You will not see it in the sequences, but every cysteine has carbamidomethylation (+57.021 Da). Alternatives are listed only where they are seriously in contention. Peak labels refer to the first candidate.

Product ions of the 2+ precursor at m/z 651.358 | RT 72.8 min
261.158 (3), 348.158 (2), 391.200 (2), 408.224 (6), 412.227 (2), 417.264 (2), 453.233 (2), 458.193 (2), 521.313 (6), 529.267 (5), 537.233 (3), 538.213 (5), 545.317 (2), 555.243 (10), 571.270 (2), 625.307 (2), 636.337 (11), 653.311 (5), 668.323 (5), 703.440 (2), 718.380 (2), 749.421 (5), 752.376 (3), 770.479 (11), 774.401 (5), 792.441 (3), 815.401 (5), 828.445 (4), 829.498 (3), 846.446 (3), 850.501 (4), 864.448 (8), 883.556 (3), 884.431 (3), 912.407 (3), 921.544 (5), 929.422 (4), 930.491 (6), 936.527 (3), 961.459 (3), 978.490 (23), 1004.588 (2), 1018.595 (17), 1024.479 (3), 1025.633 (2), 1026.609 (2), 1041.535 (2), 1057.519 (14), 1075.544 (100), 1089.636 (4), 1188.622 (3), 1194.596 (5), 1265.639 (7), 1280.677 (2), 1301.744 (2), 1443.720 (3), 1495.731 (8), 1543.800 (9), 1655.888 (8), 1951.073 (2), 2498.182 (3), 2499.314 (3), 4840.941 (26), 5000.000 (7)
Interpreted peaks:
261.158: y2
408.224: y3
521.313: y4
636.337: y5
749.421: y6
864.448: y7
978.490: y8
1075.544: y9
1188.622: y10
391.200: y3-NH3
961.459: y8-NH3
529.267: y9-H2O 2+
458.193: NDLD internal
555.243: PNDLD internal
668.323: PNDLDI internal
Suggested sequence: LIPNDLDIFNK
Probability correct: 99%
Modifications: none
Elemental formula: C60H96N14O18
Calculated mass: 1300.7027 Da
Bonds covered: 9 of 10
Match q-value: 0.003
Measured neutral mass: 1300.701 Da

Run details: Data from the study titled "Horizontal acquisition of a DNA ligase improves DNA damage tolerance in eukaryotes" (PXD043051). The biological source of the sample is Adineta vaga. Bdelloid rotifer Adineta vaga was exposed to X-ray radiation and its soluble proteome was compared with non-irradiated animals at several times after irradiation. The aim was to find proteins induced by ionizing radiation, such as a horizontally acquired DNA ligase. Sample conditions: material: whole animal soluble protein extract. Cleaved with trypsin. The instrument in this experiment was timsTOF Pro.